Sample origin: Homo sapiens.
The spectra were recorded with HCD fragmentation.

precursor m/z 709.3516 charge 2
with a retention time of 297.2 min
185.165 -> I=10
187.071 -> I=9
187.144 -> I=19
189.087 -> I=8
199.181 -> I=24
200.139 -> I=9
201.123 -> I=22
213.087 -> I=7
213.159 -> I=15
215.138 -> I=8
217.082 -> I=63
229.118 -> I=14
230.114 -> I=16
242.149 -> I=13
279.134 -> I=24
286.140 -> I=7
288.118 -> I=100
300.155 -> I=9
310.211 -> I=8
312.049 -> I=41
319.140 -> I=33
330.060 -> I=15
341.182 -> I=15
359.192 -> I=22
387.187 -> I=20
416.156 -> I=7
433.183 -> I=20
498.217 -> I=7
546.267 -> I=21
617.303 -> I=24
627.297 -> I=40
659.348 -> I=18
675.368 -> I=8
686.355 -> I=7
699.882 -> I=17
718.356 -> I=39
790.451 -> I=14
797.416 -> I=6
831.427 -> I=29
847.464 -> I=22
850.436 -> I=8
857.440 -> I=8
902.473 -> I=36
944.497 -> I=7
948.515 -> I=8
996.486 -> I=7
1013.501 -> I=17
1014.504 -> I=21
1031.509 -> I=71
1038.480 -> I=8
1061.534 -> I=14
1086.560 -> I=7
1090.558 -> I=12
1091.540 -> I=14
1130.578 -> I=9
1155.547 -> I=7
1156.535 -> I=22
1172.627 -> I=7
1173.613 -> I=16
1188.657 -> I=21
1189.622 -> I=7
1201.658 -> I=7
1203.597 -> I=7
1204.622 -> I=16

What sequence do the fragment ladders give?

Precursor neutral mass is 1416.689 Da (m/z 709.3516, charge state 2+).

y ladder (C-terminus first), start = water + proton (19.018):
y2 319.140: +300.122 = a gap consistent with H + Y, or N + W
y3 433.183: +114.043 = N
y4 546.267: +113.084 = L/I
y5 617.303: +71.036 = A
y6 718.356: +101.053 = T
y7 831.427: +113.071 = L/I
y8 902.473: +71.046 = A
y9 1031.509: +129.036 = E
y10 1130.578: +99.069 = V
Taking the last y ion from MH+ leaves 287.12 = a gap consistent with T + W

Series: b; read from: N-terminus; start: a proton (1.007):
b2 217.082: +216.075 = a gap consistent with D + T, or E + S
b3 288.118: +71.036 = A
b4 387.187: +99.069 = V

Result: {216.075}AVEALTALN{300.122}, incomplete where a mass is shown. L is written for L/I.

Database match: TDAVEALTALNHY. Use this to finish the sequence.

216.075 = TD (calculated 216.075)
300.122 = HY (calculated 300.122)
Calculated mass 1416.689 Da; observed 1416.689 Da.

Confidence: near certain, 99%
Ions assigned: 187.071 -> int(DA); 187.144 -> int(LT-CO); 189.087 -> a2+; 201.123 -> int(VE-CO); 215.138 -> int(LT); 217.082 -> b2+; 229.118 -> int(VE); 286.140 -> int(DAV); 288.118 -> b3+; 300.155 -> int(AVE); 319.140 -> y2+; 359.192 -> a4+; 387.187 -> b4+; 416.156 -> y3-NH3+; 433.183 -> y3+; 498.217 -> b5-H2O+; 546.267 -> y4+; 617.303 -> y5+; 718.356 -> y6+; 831.427 -> y7+; 902.473 -> y8+; 1013.501 -> y9-H2O+; 1014.504 -> y9-H2O+ iso1; 1031.509 -> y9+; 1130.578 -> y10+